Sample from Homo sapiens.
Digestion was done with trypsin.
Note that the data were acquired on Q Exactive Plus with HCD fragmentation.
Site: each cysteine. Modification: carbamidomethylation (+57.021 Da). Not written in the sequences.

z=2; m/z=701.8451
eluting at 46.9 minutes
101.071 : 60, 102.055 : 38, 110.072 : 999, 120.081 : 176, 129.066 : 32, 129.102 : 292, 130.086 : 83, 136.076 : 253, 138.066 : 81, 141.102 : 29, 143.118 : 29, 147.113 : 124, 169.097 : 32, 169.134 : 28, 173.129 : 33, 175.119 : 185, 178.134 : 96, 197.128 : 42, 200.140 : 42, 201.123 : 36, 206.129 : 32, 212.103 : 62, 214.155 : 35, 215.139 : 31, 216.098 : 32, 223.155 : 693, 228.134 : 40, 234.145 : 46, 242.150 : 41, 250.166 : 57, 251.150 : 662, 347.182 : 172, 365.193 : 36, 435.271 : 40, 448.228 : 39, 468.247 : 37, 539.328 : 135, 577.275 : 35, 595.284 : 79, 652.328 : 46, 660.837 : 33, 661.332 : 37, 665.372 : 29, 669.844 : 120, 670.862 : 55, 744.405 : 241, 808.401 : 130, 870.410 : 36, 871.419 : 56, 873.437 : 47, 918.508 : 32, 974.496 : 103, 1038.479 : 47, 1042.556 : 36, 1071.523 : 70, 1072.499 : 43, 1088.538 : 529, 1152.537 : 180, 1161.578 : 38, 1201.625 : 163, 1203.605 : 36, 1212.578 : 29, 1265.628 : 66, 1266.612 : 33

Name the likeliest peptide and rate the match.
1. HLNTEPM(+15.99)EIFR: almost certain

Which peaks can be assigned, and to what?
imm(E) (102.06); imm(H) (110.07); imm(F) (120.08); y1 (175.12); internal-LN-CO (200.14); internal-NT (216.10); a2 (223.16); internal-LN (228.13); b2 (251.15); b3-H2O (347.18); b3 (365.19); y3 (435.27); b4-H2O (448.23); b5-H2O (577.28); b5 (595.28); precursor-CH4SO²⁺ (669.84); y6-CH4SO (744.41); y6 (808.40); y8-CH4SO (974.50); y9-CH4SO (1088.54); y9 (1152.54); y10-CH4SO (1201.63); y10 (1265.63)